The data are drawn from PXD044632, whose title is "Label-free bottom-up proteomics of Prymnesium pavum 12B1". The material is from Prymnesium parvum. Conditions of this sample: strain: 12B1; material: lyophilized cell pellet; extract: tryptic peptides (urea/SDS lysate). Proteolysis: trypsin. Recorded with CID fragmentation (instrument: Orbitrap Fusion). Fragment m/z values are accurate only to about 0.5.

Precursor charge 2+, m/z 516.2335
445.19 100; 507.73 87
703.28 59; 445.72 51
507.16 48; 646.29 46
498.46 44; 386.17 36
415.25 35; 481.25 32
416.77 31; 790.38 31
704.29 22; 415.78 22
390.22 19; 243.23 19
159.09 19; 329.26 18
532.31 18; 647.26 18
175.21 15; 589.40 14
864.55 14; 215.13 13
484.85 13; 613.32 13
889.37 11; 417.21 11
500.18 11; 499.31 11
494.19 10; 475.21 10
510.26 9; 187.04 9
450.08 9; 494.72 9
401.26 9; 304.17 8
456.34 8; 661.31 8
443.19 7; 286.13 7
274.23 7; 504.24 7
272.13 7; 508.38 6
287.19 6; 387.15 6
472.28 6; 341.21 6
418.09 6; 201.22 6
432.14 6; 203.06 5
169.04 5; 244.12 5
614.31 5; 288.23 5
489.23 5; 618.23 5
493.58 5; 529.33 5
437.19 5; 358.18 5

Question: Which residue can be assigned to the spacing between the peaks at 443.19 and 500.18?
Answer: Peak-to-peak difference 56.99; matches glycine (G), residue mass 57.02.

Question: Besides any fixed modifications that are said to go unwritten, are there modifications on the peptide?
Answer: No, none to report.

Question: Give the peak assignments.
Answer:
y1: 175.21
y2: 304.17
y5: 475.21
y6: 532.31
y7: 589.40
y8: 646.29
y9: 703.28
y10: 889.37
y10++: 445.19
b3: 329.26
b4: 386.17
b5: 443.19
b6: 500.18
y4-NH3: 401.26
a4: 358.18
a5: 415.25
a7: 529.33
prec-H2O++: 507.73
Imm-W: 159.09
b4 13C: 387.15
y8 13C: 647.26
y9 13C: 704.29

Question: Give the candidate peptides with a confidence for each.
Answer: AAWGGGGGGGER
Assignment confidence: 0.99
Close rivals: none

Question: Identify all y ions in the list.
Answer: y1, y2, y5, y6, y7, y8, y9 and y10.

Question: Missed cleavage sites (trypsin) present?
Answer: Zero missed sites.